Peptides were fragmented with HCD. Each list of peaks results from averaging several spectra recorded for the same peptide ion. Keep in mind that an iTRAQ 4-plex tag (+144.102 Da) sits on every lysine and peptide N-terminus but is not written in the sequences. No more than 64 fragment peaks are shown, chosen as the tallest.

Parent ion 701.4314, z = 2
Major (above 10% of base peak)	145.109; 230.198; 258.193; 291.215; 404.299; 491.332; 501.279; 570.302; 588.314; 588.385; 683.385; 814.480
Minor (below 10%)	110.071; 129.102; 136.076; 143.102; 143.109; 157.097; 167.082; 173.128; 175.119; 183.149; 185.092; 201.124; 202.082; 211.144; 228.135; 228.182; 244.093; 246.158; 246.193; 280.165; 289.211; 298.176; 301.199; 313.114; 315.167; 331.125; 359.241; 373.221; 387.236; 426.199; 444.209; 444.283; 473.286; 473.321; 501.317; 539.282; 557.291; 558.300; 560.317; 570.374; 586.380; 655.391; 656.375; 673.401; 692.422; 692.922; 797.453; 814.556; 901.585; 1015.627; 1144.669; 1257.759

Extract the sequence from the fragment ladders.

The precursor at m/z 701.4314, charge 2+, has a neutral mass of 1400.848 Da.

From the C-terminus, the y series, with water plus one proton (19.018) as its origin:
y1 291.215: +272.197 = K(+144.10)
y2 404.299: +113.084 = L/I
y3 491.332: +87.033 = S
y4 588.385: +97.053 = P
y6 814.556: +226.171 = a gap consistent with L/I + L/I
y7 901.585: +87.029 = S
y8 1015.627: +114.042 = N
y9 1144.669: +129.042 = E
Remainder from the last y ion to MH+: 257.19 = L/I with the terminal +144.10

Take a proton (1.007) as the start and read the b series from the N-terminus:
b1 258.193: +257.186 = L/I with the terminal +144.10
b2 387.236: +129.043 = E
b3 501.279: +114.043 = N
b4 588.314: +87.035 = S
b6 814.480: +226.166 = a gap consistent with L/I + L/I

That gives LENS{226.166}PSLK; these steps do not settle the rest. L is written for L/I.

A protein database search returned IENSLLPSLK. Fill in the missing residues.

226.166 = LL (calculated 226.168)
The whole peptide comes to 1400.848 Da, against 1400.848 measured.

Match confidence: 0.99
Peak annotations: 588.385 (y4) | 291.215 (y1) | 145.109 (tag ion) | 588.314 (b4) | 404.299 (y2) | 683.385 (b5-H2O) | 570.302 (b4-H2O) | 258.193 (b1) | 501.279 (b3) | 491.332 (y3) | 814.480 (b6) | 230.198 (a1) | 387.236 (b2) | 560.317 (a4) | 570.374 (y4-H2O) | 692.922 (parent-NH3²⁺) | 1144.669 (y9) | 315.167 (int. NSL) | 901.585 (y7) | 1015.627 (y8) | 313.114 (int. ENS-H2O) | 814.556 (y6) | 444.209 (int. ENSL) | 331.125 (int. ENS) | 185.092 (int. PS) | 473.321 (y3-H2O) | 359.241 (a2) | 692.422 (parent-H2O²⁺) | 473.286 (a3) | 280.165 (int. LPS-H2O) | 202.082 (int. NS) | 183.149 (int. LP-CO) | 211.144 (int. LP) | 298.176 (int. LPS) | 167.082 (int. PS-H2O) | 201.124 (int. SL) | 244.093 (int. EN) | 797.453 (b6-NH3) | 173.128 (int. SL-CO) | 157.097 (int. PS-CO)